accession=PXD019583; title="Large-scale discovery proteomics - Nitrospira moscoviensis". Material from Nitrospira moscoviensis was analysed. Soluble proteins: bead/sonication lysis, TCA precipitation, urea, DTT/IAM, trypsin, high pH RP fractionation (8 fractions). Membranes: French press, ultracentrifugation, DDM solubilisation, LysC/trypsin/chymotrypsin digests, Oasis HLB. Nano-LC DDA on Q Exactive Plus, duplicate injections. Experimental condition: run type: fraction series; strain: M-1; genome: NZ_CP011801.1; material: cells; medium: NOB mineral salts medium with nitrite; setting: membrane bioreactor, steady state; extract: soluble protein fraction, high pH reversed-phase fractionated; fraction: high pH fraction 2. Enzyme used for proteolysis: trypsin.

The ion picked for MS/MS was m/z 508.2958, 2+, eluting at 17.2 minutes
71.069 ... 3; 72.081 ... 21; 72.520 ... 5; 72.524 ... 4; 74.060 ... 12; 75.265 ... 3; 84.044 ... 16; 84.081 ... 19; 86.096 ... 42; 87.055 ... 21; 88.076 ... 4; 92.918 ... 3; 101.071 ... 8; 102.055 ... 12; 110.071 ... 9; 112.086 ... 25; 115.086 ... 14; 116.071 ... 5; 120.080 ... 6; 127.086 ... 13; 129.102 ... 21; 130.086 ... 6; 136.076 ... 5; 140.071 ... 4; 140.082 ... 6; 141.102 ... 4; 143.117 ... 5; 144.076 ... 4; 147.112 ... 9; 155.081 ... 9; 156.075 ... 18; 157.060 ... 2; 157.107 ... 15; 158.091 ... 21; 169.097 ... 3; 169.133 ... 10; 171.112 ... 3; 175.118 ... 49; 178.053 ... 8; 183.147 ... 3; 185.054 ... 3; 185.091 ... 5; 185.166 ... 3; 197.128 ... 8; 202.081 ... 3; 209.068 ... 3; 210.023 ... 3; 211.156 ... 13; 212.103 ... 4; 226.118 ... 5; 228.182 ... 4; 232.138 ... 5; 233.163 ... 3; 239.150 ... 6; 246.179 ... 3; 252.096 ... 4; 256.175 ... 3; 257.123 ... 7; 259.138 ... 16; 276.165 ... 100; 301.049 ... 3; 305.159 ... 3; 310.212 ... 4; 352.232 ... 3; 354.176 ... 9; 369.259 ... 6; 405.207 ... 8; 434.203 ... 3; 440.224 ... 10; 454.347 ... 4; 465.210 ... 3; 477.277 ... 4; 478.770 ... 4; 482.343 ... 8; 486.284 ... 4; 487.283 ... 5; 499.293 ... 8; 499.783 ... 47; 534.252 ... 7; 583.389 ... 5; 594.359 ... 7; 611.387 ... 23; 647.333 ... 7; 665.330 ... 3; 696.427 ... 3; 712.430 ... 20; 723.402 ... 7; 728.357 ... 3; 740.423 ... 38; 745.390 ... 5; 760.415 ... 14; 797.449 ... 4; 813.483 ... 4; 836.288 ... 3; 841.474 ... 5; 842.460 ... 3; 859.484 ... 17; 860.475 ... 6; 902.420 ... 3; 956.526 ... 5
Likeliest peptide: RVLLEETR
Estimated probability: 0.99
Modified residues: none
Matched intensity: 60%
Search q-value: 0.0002
Protein match: Small ribosomal subunit protein bS1 (rpsA, A0A0K2G782)
Taxon: Nitrospira moscoviensis
Precursor neutral mass: 1014.577 Da
Residues whose order the peaks leave open: none
Identified fragments:
276.165  y2+
175.118  y1+
499.783  p-NH3++
86.096  immonium L/I
740.423  b6+
112.086  immonium R-NH3
611.387  b5+
72.081  immonium V
158.091  y1-NH3+
712.430  a6+
859.484  y7+
84.044  immonium E-H2O
259.138  y2-NH3+
157.107  y1-H2O+
760.415  y6+
74.060  immonium T
102.055  immonium E
405.207  y3+
482.343  b4+
499.293  p-H2O++
534.252  y4+
647.333  y5+
723.402  b6-NH3+
594.359  b5-NH3+
369.259  b3+
239.150  b2-NH3+
841.474  b7+
583.389  a5+
813.483  a7+
454.347  a4+
228.182  a2+
352.232  b3-NH3+
256.175  b2+
842.460  y7-NH3+
233.163  b4-NH3++